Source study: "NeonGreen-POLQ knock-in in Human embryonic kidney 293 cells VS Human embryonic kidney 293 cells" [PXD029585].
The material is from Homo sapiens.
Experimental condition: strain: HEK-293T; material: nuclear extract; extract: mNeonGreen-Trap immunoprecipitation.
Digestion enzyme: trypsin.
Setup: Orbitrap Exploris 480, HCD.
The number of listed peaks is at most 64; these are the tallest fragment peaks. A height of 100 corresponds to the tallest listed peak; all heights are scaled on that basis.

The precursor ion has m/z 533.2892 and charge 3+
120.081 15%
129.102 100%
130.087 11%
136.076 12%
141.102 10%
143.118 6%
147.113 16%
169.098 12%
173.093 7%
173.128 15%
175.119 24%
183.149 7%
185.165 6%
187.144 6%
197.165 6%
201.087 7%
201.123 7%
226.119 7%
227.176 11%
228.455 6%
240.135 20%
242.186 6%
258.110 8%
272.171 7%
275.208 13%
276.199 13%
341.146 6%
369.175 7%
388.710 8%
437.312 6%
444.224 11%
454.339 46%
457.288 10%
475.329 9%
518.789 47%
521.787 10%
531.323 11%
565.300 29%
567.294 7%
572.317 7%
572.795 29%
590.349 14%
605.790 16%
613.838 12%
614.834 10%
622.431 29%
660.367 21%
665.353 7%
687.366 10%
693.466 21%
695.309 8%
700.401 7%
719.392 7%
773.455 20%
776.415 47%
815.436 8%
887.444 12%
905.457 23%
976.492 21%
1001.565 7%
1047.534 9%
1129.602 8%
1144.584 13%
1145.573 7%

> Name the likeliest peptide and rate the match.
QKDPQDILEVKER
Probability: 0.99

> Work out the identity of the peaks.
175.12 (y1) | 660.37 (y5) | 773.46 (y6) | 240.14 (b2-NH3) | 120.08 (b2-H2O(2+)) | 613.84 (y10(2+)) | 531.32 (y4) | 695.31 (b6-NH3) | 1129.60 (y9) | 226.12 (b4-H2O(2+)) | 1001.57 (y8)
Apparently also in the isolation window: KLLVPAAEGEDSLKK (3+, m/z 533.31): 147.11 (y1) | 242.19 (b2) | 275.21 (y2) | 454.34 (b4) | 590.35 (y5) | 622.43 (b6) | 693.47 (b7) | 719.39 (y6) | 776.42 (y7) | 905.46 (y8) | 976.49 (y9) | 1047.53 (y10) | 1144.58 (y11)